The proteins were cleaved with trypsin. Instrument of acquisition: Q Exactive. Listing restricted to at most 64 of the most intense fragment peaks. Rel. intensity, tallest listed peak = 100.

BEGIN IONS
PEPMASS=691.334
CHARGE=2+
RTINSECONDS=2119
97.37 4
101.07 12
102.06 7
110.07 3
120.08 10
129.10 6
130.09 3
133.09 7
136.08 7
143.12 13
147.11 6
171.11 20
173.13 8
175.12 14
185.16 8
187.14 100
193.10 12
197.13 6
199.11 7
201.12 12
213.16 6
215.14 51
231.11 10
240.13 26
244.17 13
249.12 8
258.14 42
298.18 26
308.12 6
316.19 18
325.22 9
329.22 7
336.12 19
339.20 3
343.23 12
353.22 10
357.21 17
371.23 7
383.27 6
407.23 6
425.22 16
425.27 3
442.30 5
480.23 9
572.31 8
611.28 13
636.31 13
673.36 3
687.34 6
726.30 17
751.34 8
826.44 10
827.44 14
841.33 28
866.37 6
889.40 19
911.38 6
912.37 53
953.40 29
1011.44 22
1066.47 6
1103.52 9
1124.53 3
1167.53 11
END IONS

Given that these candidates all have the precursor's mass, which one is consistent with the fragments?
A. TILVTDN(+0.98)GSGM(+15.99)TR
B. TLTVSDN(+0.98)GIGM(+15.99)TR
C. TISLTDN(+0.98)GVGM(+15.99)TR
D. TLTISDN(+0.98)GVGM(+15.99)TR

Best fit: D
The matched b and y ions number 4 for A, 6 for B, 7 for C and 10 for D.

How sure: 99%
Assigned peaks: 175.12 y1 | 187.14 a2 | 197.13 b2-H2O | 215.14 b2 | 298.18 b3-H2O | 316.19 b3 | 480.23 y4 | 572.31 y6-CH4SO | 636.31 y6 | 687.34 y7-CH4SO | 751.34 y7 | 866.37 y8 | 889.40 y9-CH4SO | 953.40 y9 | 1066.47 y10 | 1167.53 y11